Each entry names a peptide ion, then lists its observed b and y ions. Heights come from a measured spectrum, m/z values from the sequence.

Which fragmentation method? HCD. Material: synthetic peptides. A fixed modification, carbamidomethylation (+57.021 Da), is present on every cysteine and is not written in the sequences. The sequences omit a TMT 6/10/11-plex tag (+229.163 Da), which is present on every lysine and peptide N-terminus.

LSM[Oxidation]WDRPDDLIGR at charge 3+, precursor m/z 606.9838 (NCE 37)
175.119=595 [y1] | 232.140=167 [y2] | 343.254=262 [b1] | 345.224=119 [y3] | 393.211=190 [y7++] | 430.286=226 [b2] | 458.309=1000 [y4] | 471.262=881 [y8++] | 517.768=60 [b6++] | 528.775=60 [y9++] |
566.295=95 [b7++] | 573.336=690 [y5] | 577.322=131 [b3] | 621.815=95 [y10++] | 623.808=83 [b8++] | 681.321=381 [b9++] | 688.362=155 [y6] | 737.864=95 [b10++] | 738.849=36 [y12++] | 763.401=143 [b4] |
785.415=702 [y7] | 794.406=24 [b11++] | 822.916=24 [b12++] | 878.428=48 [b5] | 941.516=12 [y8]

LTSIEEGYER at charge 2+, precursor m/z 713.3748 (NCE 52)
175.119=1000 [y1] | 304.162=90 [y2] | 343.254=490 [b1] | 444.302=310 [b2] | 467.225=20 [y3] | 524.246=150 [y4] | 531.334=450 [b3] | 644.418=100 [b4] | 653.289=40 [y5] | 773.461=80 [b5] |
782.332=10 [y6] | 902.503=20 [b6]

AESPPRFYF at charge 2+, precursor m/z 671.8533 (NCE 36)
166.086=60 [y1] | 301.207=210 [b1] | 329.150=150 [y2] | 430.250=500 [b2] | 434.248=470 [b6++] | 507.782=100 [b7++] | 517.282=1000 [b3] | 589.314=120 [b8++] | 614.335=60 [b4] | 632.319=40 [y4] |
711.387=30 [b5] | 729.372=80 [y5] | 826.425=450 [y6] | 913.457=660 [y7] | 1042.499=230 [y8]

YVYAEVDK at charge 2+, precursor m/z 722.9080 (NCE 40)
376.276=850 [y1] | 393.234=1000 [b1] | 491.303=230 [y2] | 492.302=540 [b2] | 590.371=170 [y3] | 655.365=350 [b3] | 719.414=100 [y4] | 726.402=180 [b4] | 790.451=140 [y5] | 855.445=320 [b5] |
953.514=190 [y6] | 954.513=100 [b6] | 1052.583=110 [y7] | 1069.540=180 [b7]